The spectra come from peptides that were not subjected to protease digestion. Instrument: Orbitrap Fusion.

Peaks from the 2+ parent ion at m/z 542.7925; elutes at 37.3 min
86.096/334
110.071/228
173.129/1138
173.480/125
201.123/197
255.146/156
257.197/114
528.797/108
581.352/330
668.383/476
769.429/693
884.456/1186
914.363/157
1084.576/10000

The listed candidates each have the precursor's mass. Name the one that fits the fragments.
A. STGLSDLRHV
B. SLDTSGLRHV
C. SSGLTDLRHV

Pick B, SLDTSGLRHV. Per candidate, the matched b and y ions number 1 for A, 6 for B and 1 for C.

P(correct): 99%
Fragment annotation:
- 86.096: immonium L/I
- 110.071: immonium H
- 173.129: a2
- 201.123: b2
- 255.146: y2
- 581.352: y5
- 668.383: y6
- 769.429: y7
- 884.456: y8
- 1084.576: parent